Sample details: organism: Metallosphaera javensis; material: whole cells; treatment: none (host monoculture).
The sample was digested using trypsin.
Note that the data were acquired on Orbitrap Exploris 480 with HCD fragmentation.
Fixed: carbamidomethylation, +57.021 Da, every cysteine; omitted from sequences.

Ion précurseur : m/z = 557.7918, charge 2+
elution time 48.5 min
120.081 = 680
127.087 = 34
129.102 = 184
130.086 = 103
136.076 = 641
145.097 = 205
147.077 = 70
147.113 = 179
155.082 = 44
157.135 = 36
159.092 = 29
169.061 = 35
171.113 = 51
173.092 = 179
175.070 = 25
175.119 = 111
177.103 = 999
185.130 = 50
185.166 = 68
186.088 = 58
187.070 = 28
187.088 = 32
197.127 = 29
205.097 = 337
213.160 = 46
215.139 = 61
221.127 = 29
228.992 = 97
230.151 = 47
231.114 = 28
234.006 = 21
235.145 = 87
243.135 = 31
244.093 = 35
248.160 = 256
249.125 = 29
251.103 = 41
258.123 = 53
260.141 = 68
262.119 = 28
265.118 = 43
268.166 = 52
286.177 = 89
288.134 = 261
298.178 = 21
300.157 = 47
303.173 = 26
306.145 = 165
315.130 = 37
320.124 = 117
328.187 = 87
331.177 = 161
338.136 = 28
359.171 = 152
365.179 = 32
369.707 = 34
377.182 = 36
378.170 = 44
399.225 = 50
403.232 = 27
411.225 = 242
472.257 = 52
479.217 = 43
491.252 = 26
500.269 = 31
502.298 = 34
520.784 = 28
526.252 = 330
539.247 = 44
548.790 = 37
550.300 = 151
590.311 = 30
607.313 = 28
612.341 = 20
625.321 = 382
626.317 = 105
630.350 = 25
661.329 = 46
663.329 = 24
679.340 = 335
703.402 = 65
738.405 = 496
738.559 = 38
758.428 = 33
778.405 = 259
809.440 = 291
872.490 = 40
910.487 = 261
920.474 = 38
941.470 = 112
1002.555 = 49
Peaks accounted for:
mz,ion
147.11,y1 +K
248.16,y2 +T
411.23,y3 +Y
526.25,y4 +D
625.32,y5 +V
738.41,y6 +L
369.71,y6^2
809.44,y7 +A
910.49,y8 +T
205.10,b2 +GF
306.15,b3 +T
377.18,b4 +A
129.10,y1-H2O
130.09,y1-NH3
230.15,y2-H2O
607.31,y5-H2O
187.09,b2-H2O
288.13,b3-H2O
359.17,b4-H2O
472.26,b5-H2O
177.10,a2
548.79,precursor-H2O^2
145.10,internal TA-CO
155.08,internal TA-H2O
157.14,internal AL-CO
173.09,internal TA
185.13,internal AL
185.17,internal LV-CO
213.16,internal LV
221.13,internal FT-CO
231.11,internal FT-H2O
249.13,internal FT
265.12,internal YT
268.17,internal TAL-H2O
286.18,internal TAL
328.19,internal LVD
399.23,internal ALVD
479.22,internal VDYT
491.25,internal LVDY
120.08,immonium F
136.08,immonium Y
Assignment: GFTALVDYTK, 0.99
Chemical formula: C52H79N11O16; Theoretical neutral mass: 1113.5706 Da; Explained intensity: 71%; Backbone bonds with an ion: 8 of 9; Neutral mass: 1113.569 Da